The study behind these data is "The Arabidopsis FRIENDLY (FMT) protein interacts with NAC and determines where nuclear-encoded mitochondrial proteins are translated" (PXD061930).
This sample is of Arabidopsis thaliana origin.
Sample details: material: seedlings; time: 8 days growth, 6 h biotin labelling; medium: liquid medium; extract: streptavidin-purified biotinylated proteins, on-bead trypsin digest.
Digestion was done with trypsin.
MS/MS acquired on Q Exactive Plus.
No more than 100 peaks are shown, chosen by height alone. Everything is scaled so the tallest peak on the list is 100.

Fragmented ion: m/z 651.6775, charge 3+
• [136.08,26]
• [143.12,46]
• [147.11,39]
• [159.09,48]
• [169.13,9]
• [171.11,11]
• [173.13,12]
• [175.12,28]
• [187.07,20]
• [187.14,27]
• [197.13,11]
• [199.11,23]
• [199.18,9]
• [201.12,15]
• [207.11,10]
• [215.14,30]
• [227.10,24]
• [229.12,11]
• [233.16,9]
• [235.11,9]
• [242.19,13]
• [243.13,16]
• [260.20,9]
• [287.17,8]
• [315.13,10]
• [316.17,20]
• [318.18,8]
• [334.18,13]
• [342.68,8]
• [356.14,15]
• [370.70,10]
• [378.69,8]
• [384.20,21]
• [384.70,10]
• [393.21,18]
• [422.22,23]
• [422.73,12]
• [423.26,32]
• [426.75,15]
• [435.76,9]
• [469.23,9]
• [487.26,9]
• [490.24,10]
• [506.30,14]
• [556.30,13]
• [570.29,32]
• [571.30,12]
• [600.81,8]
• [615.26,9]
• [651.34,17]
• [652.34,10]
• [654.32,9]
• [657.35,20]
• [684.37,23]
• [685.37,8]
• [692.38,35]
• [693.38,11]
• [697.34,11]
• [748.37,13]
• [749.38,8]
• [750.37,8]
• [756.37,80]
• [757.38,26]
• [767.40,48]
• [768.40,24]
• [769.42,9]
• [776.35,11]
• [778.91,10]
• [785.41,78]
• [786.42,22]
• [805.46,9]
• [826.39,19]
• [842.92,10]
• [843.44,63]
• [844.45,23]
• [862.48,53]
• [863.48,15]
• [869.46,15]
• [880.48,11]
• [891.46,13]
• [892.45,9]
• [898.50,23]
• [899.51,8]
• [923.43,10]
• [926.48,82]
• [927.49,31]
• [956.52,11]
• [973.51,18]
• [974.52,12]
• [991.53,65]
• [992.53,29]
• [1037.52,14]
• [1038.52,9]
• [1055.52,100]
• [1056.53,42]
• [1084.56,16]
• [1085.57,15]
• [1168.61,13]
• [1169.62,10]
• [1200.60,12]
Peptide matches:
#1 LKGEQQTIEGLWM(+15.99)YLK 99%
Elemental formula: C89H141N21O26S
Monoisotopic mass: 1952.0077 Da
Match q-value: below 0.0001
Observed mass: 1952.011 Da
Stretches of unproven order: L1-K2, G3-Q5
Interpreted peaks: 1055.52 y8; 926.48 y7; 756.37 y5; 785.41 b7; 991.53 y8-CH4SO; 862.48 y7-CH4SO; 159.09 immonium W; 767.40 b7-H2O; 143.12 internal GL-CO; 1056.53 y8 13C; 147.11 y1; 692.38 y5-CH4SO; 423.26 y3; 570.29 y4; 927.49 y7 13C; 215.14 internal TI; 992.53 y8-CH4SO 13C; 187.14 internal TI-CO; 136.08 immonium Y; 757.38 y5 13C; 768.40 b7-H2O 13C; 684.37 b6; 898.50 b8; 786.42 b7 13C; 384.20 b7-H2O^2; 187.07 internal GE; 393.21 b7^2; 243.13 internal IE; 1084.56 b10; 1085.57 b10 13C; 869.46 y6; 1037.52 y8-H2O; 506.30 y4-CH4SO; 1168.61 y9; 556.30 b5; 334.18 b6-NH3^2; 242.19 b2; 571.30 y4 13C; 693.38 y5-CH4SO 13C; 171.11 internal GL; 880.48 b8-H2O; 197.13 internal TI-H2O; 315.13 internal GEQ; 384.70 b7-H2O^2 13C; 260.20 y2; 1038.52 y8-H2O 13C; 805.46 y6-CH4SO; 685.37 b6 13C; 342.68 b6^2; 378.69 y5^2; 899.51 b8 13C